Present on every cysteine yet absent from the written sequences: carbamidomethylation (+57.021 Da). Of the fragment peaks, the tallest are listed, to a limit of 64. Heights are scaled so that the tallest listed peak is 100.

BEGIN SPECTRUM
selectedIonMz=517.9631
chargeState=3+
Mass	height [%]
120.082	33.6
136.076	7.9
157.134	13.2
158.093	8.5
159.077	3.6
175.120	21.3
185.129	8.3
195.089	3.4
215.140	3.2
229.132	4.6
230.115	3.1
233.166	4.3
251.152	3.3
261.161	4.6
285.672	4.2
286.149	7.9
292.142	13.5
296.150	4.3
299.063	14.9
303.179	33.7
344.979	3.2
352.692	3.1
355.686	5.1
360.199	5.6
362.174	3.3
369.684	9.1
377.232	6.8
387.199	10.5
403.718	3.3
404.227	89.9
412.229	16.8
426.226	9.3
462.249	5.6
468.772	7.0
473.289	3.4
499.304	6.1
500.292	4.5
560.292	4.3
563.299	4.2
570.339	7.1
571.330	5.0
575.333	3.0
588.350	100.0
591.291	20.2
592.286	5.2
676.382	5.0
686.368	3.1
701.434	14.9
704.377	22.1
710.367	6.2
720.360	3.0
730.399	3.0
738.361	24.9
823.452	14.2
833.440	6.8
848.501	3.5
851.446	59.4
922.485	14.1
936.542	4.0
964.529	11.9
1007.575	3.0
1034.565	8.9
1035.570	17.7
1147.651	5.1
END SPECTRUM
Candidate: LPGHLGEFLALTGAR
Match confidence: 99%
Modified residues: none
Molecular formula: C71H114N20O19
Precursor error: +6.8 ppm
Matched intensity: 78%
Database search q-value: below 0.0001
Order not fixed by the main ion series: L1-H4, G13-A14
Identified fragments:
m/z 175.120: y1
m/z 303.179: y3
m/z 404.227: y4
m/z 588.350: y6
m/z 701.434: y7
m/z 848.501: y8
m/z 1034.565: y10
m/z 1147.651: y11
m/z 575.333: b6
m/z 704.377: b7
m/z 352.692: b7^2
m/z 851.446: b8
m/z 426.226: b8^2
m/z 964.529: b9
m/z 1035.570: b10
m/z 158.093: y1-17
m/z 229.132: y2-17
m/z 286.149: y3-17
m/z 387.199: y4-17
m/z 499.304: y5-18
m/z 570.339: y6-18
m/z 285.672: y6-18^2
m/z 686.368: b7-18
m/z 833.440: b8-18
m/z 676.382: a7
m/z 823.452: a8
m/z 1007.575: a10
m/z 157.134: int. LA-28
m/z 159.077: int. TG
m/z 185.129: int. LA
m/z 195.089: int. GH
m/z 215.140: int. LT
m/z 230.115: int. TGA
m/z 233.166: int. FL-28
m/z 251.152: int. HL
m/z 261.161: int. FL
m/z 292.142: int. PGH
m/z 462.249: int. PGHLG
m/z 591.291: int. PGHLGE
m/z 120.082: imm F

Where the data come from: The biological material was derived from Arabidopsis thaliana. Conditions of this sample: strain: Col-0; genotype: wild type; material: seedlings (cotyledons); treatment: lincomycin; time: 6 days after sowing; extract: soluble protein fraction. The proteins underwent trypsin digestion. Run on Q Exactive.